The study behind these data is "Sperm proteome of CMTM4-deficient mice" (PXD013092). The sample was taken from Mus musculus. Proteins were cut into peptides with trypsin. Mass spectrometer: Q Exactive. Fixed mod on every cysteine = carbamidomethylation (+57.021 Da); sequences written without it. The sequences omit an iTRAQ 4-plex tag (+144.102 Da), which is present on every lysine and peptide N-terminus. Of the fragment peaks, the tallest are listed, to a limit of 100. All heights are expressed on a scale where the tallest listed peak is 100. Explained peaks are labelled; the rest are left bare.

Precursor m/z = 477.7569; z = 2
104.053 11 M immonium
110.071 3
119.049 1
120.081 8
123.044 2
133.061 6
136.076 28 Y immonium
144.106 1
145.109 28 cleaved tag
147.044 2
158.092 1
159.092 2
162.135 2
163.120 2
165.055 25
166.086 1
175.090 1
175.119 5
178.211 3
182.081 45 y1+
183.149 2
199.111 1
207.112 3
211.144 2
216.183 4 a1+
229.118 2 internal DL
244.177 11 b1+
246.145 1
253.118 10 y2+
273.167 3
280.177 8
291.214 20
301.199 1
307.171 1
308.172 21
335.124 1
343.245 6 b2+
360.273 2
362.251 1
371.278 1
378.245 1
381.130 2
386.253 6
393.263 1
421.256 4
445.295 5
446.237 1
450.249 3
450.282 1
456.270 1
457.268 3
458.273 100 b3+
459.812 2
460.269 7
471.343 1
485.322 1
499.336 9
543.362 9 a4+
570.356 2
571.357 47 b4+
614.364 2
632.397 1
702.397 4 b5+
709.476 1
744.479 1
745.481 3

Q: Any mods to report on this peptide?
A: No reportable modification.

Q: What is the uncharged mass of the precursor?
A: Take the m/z, subtract 1.00728, multiply what remains by 2, and you get 953.499 Da.

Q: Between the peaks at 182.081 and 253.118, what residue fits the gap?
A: The step is 71.037; alanine (A) has residue mass 71.037 and matches it.

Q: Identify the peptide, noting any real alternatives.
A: VVDLMAY - confident

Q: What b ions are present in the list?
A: b1, b2, b3, b4 and b5.

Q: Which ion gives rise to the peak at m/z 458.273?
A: The identity of the m/z 458.273 peak is b3+: the first 3 residues (VVD), charge 1+.

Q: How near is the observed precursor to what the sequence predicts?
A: Against the calculated m/z of 477.7580, the error is -2.2 ppm.